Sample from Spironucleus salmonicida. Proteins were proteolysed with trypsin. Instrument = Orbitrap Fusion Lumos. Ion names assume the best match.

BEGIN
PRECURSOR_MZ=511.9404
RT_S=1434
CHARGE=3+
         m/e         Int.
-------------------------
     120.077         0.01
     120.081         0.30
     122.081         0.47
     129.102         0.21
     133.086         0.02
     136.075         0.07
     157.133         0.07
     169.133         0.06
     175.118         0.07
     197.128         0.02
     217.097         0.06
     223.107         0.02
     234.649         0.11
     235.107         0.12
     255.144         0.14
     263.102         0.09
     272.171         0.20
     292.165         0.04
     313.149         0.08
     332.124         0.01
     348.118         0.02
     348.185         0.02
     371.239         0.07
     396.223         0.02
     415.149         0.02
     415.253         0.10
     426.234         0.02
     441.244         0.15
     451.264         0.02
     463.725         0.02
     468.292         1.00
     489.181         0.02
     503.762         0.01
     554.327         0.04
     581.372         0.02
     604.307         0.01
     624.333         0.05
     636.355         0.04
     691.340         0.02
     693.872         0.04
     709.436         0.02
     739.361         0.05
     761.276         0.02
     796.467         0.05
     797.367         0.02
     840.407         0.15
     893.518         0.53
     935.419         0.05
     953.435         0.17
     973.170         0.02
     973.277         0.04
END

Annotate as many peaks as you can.
- 120.08: imm. F
- 136.08: imm. Y
- 169.13: int(PV-CO)
- 175.12: y1
- 197.13: int(PV)
- 234.65: y4++
- 235.11: a2
- 255.14: y2-NH3
- 263.10: b2
- 272.17: y2
- 292.17: int(YK)
- 313.15: int(PSGA)
- 332.12: b3-H2O
- 371.24: y3
- 426.23: int(PSGAL)
- 451.26: y4-NH3
- 468.29: y4
- 581.37: y5
- 636.36: y12++
- 693.87: y13++
- 709.44: y7
- 796.47: y8
- 893.52: y9
- 935.42: b9-H2O
- 953.44: b9

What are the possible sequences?
FDSYKPSGALPVPR [confident, 99%]

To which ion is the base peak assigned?
The peak at m/z 468.292 comes from y4, that is, the last 4 residues (PVPR), charge 1+.

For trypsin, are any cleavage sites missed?
The peptide contains none.

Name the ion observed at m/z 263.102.
m/z: 263.102 | Ion: b2 | Description: the first 2 residues (FD), charge 1+